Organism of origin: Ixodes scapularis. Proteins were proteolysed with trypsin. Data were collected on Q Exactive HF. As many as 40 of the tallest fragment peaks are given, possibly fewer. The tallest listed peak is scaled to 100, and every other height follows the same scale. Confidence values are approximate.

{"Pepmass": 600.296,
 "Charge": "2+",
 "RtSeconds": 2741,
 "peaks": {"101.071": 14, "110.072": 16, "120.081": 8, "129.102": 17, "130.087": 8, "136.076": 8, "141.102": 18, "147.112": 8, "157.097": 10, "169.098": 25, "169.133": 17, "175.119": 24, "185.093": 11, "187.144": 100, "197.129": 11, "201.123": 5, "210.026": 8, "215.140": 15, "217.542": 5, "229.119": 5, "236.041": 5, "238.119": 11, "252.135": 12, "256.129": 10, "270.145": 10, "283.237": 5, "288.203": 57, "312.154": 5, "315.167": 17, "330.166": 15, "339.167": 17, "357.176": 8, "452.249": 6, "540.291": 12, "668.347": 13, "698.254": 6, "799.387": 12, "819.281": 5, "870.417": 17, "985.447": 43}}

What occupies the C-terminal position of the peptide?
R (arginine).

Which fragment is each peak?
175.119  y(1) +R
288.203  y(2) +L
540.291  y(4) +HD
668.347  y(5) +Q
799.387  y(6) +M
870.417  y(7) +A
985.447  y(8) +D
215.140  b(2) +TI
330.166  b(3) +D
197.129  b(2)-H2O
312.154  b(3)-H2O
187.144  a(2)
201.123  internal ID-CO
229.119  internal ID
101.071  imm Q
110.072  imm H

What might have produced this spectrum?
* TIDAMQHDLR, probability 99%